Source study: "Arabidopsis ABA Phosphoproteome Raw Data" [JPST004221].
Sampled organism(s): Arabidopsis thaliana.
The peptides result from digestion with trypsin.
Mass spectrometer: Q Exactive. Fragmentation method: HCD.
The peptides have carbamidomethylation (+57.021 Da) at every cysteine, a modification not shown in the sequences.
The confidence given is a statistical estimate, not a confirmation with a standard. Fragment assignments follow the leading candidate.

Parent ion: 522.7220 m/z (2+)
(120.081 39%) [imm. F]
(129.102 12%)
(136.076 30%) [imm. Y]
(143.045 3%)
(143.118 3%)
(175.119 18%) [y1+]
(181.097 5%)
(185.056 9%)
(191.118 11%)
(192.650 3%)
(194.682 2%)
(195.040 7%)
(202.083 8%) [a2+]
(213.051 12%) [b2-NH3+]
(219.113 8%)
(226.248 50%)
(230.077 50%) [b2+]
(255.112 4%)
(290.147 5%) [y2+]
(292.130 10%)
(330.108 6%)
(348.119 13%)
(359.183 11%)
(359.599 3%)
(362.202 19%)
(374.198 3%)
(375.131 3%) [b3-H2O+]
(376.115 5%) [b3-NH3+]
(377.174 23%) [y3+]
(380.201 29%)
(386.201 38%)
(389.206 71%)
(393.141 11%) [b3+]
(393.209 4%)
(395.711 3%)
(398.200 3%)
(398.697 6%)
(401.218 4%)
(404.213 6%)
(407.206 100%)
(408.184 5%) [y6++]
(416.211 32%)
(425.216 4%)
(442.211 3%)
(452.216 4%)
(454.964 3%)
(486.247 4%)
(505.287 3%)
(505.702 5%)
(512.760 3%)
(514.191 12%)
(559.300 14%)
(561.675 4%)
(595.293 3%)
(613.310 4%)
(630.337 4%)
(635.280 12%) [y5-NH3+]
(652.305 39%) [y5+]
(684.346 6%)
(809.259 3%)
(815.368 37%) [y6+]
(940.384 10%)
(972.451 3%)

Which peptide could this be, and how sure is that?
DNYQFSDR
Confidence in the match: 99%
Runners-up: none close

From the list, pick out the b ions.
b2 and b3.

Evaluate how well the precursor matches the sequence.
The mass error is -1.3 ppm, as the calculated m/z is 522.7227.

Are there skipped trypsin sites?
None.

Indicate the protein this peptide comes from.
Uncharacterized protein (AN1_LOCUS1855, A0A654EBN1), residues 446 to 453 (shared; other genes: 2).